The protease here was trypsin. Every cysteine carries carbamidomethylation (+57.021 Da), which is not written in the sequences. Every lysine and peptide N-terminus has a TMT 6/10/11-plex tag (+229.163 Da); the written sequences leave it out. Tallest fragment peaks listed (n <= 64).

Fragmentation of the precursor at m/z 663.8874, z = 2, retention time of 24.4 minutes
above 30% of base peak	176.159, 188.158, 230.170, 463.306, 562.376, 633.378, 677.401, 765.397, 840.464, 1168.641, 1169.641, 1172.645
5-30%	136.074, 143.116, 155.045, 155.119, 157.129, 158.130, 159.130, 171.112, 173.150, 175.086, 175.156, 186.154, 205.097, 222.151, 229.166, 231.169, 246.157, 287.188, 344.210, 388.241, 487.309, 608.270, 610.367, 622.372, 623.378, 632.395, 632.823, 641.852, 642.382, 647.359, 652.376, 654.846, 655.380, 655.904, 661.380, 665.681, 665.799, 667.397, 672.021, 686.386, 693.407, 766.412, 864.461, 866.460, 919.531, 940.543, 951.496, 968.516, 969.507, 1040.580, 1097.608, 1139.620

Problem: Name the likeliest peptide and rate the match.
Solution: GTVYDVSK
Match probability: 99%
Could also be: n/a

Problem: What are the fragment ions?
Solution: 230.170 -> tag ion, 562.376 -> y3, 765.397 -> b5, 463.306 -> y2, 840.464 -> y5, 677.401 -> y4, 864.461 -> b6, 487.309 -> b3, 655.380 -> precursor-NH3++, 951.496 -> b7, 287.188 -> b1, 388.241 -> b2, 136.074 -> immonium Y, 1040.580 -> y7

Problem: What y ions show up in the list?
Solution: y2, y3, y4, y5 and y7.